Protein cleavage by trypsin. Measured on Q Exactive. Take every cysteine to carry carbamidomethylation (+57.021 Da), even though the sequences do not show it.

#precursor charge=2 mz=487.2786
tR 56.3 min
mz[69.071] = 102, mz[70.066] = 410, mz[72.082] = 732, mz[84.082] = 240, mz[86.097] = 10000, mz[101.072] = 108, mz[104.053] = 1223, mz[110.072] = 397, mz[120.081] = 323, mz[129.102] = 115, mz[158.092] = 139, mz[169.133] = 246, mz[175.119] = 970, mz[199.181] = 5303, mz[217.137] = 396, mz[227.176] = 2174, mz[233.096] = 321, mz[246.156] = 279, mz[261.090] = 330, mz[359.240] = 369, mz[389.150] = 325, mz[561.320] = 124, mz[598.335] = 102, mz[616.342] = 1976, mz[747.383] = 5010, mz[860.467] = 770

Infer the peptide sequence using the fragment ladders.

The precursor at m/z 487.2786 with charge 2+ has a neutral mass of 972.543 Da.

Stepping through the y ions from the C-terminus, beginning from water plus a proton (19.018):
y1 175.119: +156.101 = R
y2 246.156: +71.037 = A
y3 359.240: +113.084 = L/I
y5 616.342: +257.102 = a gap that may be A + W, or C(+57.02) + P, or E + Q (this step gives no order)
y6 747.383: +131.041 = M
y7 860.467: +113.084 = L/I
Going from the last y ion to the whole peptide (MH+): 113.08 = L/I

These steps get as far as LLM[gap 257.102]LAR, leaving the gaps open. L stands for leucine or isoleucine, which have the same mass.

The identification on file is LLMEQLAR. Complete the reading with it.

257.102 Da is EQ, whose residues add up to 257.101.
Calculated mass 972.543 Da; observed 972.543 Da.

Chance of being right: 0.99
Matched peaks: imm L/I at 86.10; imm Q at 101.07; imm M at 104.05; y1-NH3 at 158.09; y1 at 175.12; a2 at 199.18; b2 at 227.18; internal ME-CO at 233.10; y2 at 246.16; internal ME at 261.09; y3 at 359.24; internal MEQ at 389.15; y5-H2O at 598.34; y5 at 616.34; y6 at 747.38; y7 at 860.47